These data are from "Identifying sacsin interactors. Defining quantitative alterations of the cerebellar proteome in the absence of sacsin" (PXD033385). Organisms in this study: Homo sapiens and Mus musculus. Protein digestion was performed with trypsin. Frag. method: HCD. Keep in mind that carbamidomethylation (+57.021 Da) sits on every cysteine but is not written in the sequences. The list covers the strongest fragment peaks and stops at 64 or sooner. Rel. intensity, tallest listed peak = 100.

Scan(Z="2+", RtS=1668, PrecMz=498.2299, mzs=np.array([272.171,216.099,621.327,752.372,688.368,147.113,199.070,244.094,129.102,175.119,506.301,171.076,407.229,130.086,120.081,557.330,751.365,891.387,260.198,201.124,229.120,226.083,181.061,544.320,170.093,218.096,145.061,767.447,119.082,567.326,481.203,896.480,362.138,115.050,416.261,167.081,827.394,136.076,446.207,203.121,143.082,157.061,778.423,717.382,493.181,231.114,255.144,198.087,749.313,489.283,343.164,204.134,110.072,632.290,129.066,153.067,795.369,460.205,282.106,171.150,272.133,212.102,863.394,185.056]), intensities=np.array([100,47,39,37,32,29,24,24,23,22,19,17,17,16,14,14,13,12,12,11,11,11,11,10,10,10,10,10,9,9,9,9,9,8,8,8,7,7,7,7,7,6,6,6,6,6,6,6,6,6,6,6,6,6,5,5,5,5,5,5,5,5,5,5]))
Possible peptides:
1) NEMDVM[Oxidation]IK (secure)
Intensity explained: 41%
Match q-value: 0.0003
Protein match: Inositol monophosphatase 1 (Impa1, O55023)
Protein positions: 29-36
Protein's organism: Mus musculus
Precursor neutral mass: 994.445 Da
Annotation:
ion	m/z
y1 +K	147.113
y2 +I	260.198
y3 +M[Oxidation]	407.229
y4 +V	506.301
y5 +D	621.327
y6 +M	752.372
b2 +NE	244.094
y1-H2O	129.102
y1-NH3	130.086
y5-CH4SO	557.330
y6-CH4SO	688.368
y7-H2O	863.394
b2-H2O	226.083
a2	216.099
internal-DVM[Oxidation]	362.138
internal-MDVM[Oxidation]	493.181